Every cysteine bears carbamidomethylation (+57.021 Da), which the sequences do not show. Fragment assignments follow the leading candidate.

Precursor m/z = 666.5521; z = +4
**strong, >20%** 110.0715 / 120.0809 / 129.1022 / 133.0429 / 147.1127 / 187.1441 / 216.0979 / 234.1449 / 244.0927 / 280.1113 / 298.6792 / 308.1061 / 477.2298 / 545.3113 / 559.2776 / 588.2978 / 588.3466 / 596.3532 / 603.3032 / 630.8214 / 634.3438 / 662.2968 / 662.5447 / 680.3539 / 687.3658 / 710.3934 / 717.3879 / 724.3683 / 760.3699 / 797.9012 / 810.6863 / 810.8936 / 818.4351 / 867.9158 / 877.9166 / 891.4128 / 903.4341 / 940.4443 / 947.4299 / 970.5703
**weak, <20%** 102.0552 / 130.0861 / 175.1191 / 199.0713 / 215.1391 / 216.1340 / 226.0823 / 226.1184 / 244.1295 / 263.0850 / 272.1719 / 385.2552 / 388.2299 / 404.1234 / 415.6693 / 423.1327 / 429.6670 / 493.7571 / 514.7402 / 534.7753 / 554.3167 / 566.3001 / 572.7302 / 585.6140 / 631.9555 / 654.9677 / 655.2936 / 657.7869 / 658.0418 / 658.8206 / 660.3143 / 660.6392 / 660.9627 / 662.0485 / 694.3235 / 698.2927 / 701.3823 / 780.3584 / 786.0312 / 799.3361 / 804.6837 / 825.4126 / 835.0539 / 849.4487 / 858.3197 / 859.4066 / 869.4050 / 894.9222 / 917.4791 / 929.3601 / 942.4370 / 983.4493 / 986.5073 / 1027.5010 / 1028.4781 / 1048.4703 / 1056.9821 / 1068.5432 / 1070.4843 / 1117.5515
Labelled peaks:
E immonium	102.0552
F immonium	120.0809
y1-H2O	129.1022
y1-NH3	130.0861
a1	133.0429
y1	147.1127
y2-H2O	216.1340
y2	234.1449
GAD internal	244.0927
a2	280.1113
b2	308.1061
b3	423.1327
b6²⁺	429.6670
y5	477.2298
y10²⁺	566.3001
b9²⁺	572.7302
y11²⁺	630.8214
p-H2O⁴⁺	662.0485
p-NH3⁴⁺	662.2968
p-NH3⁴⁺+i	662.5447
y12²⁺	680.3539
y7	687.3658
b5	698.2927
y13²⁺	760.3699
y20³⁺	786.0312
b20³⁺	810.6863
y14²⁺	810.8936
y21³⁺	835.0539
b6	858.3197
y15-NH3²⁺	859.4066
y15²⁺	867.9158
y16-NH3²⁺	894.9222
y16²⁺	903.4341
b7	929.3601
y17²⁺	983.4493
y18-NH3²⁺	1048.4703
y18²⁺	1056.9821
Peptide candidates: {"CFDKFCANTCVECRKPIGADSK": "very strong"}
Elemental formula: C110H175N33O36S4
Precursor error: +1.2 ppm
Matched intensity: 43%
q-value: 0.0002
Protein match: Four and a half LIM domains protein 1 (FHL1, Q13642)
Residues: 31-52
Protein's organism: Homo sapiens
Measured neutral mass: 2662.179 Da

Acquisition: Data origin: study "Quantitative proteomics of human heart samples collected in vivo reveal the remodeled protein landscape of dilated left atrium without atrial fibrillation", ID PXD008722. The sample comes from Homo sapiens. Protein digestion was performed with trypsin. Note that the data were acquired on Q Exactive with HCD fragmentation.